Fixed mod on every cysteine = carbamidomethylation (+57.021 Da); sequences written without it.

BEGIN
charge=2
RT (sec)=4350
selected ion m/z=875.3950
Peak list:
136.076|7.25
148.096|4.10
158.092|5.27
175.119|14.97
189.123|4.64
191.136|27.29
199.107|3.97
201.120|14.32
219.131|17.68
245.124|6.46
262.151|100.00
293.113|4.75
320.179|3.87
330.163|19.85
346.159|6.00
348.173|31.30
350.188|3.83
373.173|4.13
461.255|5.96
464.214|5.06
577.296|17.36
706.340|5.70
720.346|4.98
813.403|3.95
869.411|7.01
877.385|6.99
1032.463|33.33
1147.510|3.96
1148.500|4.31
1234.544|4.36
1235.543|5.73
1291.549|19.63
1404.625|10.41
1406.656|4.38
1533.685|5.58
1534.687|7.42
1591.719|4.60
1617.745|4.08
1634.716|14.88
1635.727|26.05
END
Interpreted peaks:
175.119 y1
262.151 y2
464.214 y4
577.296 y5
706.340 y6
869.411 y7
1032.463 y8
1147.510 y9
1234.544 y10
1291.549 y11
1404.625 y12
1533.685 y13
1634.716 y14
346.159 b3
158.092 y1-NH3
245.124 y2-NH3
199.107 b2-H2O
189.123 a2
293.113 int. YE
373.173 int. LGSD
136.076 imm(Y)
1235.543 y10 isotope
1534.687 y13 isotope
1635.727 y14 isotope
Peptide: [+28.0313]-STELGSDYYELSDSR (90%)
Modifications: dimethylation on the N-terminus; Molecular formula: C74H112N18O31; Monoisotopic mass: 1748.7741 Da; Precursor mass error: +0.8 ppm; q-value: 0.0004; Measured neutral mass: 1748.775 Da; Stretches of unproven order: S12-D13

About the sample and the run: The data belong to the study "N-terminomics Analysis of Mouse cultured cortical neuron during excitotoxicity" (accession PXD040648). Organism of origin: Mus musculus. Experimental condition: strain: C57BL/6; material: primary cortical neurons (embryonic, 7 days in vitro); medium: neurobasal medium with B27; extract: N-terminal peptide enrichment (TAILS); fraction: fraction 1. Digest: trypsin. Instrument: LTQ Orbitrap; fragmentation: HCD.